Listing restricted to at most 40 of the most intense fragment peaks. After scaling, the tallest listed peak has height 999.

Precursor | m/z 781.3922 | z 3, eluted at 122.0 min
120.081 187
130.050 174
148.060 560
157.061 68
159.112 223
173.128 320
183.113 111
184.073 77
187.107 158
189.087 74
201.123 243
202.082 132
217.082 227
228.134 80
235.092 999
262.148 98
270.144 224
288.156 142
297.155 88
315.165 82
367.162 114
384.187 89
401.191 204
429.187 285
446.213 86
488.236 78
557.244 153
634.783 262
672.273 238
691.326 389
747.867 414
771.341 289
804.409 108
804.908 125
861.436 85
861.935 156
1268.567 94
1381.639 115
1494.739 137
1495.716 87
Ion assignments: y1 = 148.06, y2 = 235.09, b4 = 429.19, b5 = 557.24, b6 = 672.27, b7 = 771.34, b11 = 1268.57, b11 2+ = 634.78, b12 = 1381.64, b12 2+ = 691.33, b13 = 1494.74, b13 2+ = 747.87, b14 2+ = 804.41, b15 2+ = 861.44, y1-H2O = 130.05, y2-H2O = 217.08, a4 = 401.19, int(SV-CO) = 159.11, int(VT-CO) = 173.13, int(VT-H2O) = 183.11, int(NS-H2O) = 184.07, int(SV) = 187.11, int(VT) = 201.12, int(NS) = 202.08, int(IN) = 228.13, int(SVT-H2O) = 270.14, int(SVT) = 288.16, int(INS-H2O) = 297.16, int(INS) = 315.17, Imm-F = 120.08, b14 2+ M+1 = 804.91, b15 2+ M+1 = 861.94
Possible identities: {"SGFHQDVPREDIIINSVTVSE": "99%"}
Modified residues: none; Formula: C101H160N28O36; Theoretical neutral mass: 2341.1550 Da; Precursor mass error: -0.1 ppm; Explained intensity: 91%; Bonds covered: 11 of 20; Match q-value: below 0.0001; Species: Proteus mirabilis; Observed mass: 2341.155 Da; Order not fixed by the main ion series: S1-H4, P8-D11, S16-V19

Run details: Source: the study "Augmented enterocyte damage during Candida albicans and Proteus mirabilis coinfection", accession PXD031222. Species listed for the study: Candida albicans and Proteus mirabilis HI4320. Sample conditions: strain: HI4320; medium: KBM cell culture medium; treatment: none (unconditioned medium); time: 5 h. Enzyme: trypsin. The measurements were made on Q Exactive HF.